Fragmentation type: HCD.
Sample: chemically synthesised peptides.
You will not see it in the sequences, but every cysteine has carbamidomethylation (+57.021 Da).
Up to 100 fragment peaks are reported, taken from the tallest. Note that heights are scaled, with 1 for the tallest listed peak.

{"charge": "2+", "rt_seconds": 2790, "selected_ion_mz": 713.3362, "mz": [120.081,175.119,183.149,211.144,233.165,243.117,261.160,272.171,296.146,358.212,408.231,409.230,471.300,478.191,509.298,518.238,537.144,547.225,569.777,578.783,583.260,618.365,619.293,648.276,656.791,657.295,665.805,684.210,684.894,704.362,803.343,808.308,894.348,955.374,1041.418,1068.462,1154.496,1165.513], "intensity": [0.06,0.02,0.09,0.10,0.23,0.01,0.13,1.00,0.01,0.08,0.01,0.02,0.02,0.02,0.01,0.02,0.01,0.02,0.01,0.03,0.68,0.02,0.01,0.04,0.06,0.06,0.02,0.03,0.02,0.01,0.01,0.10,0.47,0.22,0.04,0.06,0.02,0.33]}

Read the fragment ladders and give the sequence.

The precursor at m/z 713.3362 with charge 2+ has a neutral mass of 1424.658 Da.

The y-ion series, read from the C-terminus, with a start of 19.018 (water plus a proton):
y1 175.119: +156.101 = R
y2 272.171: +97.052 = P
y4 547.225: +275.054 = a gap, perhaps C(+57.02) + D
y5 648.276: +101.051 = T
y6 808.308: +160.032 = C(+57.02)
y7 955.374: +147.066 = F
y8 1068.462: +113.088 = L/I
y9 1165.513: +97.051 = P
From the final y ion to the whole peptide (MH+): 260.15 = a gap, perhaps F + L/I

b series (read from the N-terminus; start 1.007, a proton):
b2 261.160: +260.153 = a gap, perhaps F + L/I
b3 358.212: +97.052 = P
b4 471.300: +113.088 = L/I
b5 618.365: +147.065 = F
b? 1154.496: +536.131 = an unresolved gap
Between the last b ion and the whole peptide (MH+ - H2O): 253.16 = a gap, perhaps P + R

Partial sequence: (260.153 Da)PLFCT(275.054 Da)PR. Mass does not tell L from I, so L stands for either.

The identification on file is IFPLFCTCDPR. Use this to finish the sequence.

IF accounts for the 260.153 gap (calc. 260.152).
C(cam)D accounts for the 275.054 gap (calc. 275.058).
Calculated mass 1424.658 Da; observed 1424.658 Da.

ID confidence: very high, 99%
Peak assignments: 272.171 y2; 583.260 y9^2; 1165.513 y9; 233.165 a2; 955.374 y7; 261.160 b2; 808.308 y6; 211.144 int(PL); 183.149 int(PL-CO); 358.212 b3; 657.295 y10^2 M+1; 656.791 y10^2; 1068.462 y8; 120.081 imm F; 648.276 y5; 1154.496 b9; 547.225 y4; 175.119 y1; 471.300 b4; 618.365 b5; 478.191 y7^2; 537.144 int(CTCD); 619.293 int(PLFCT)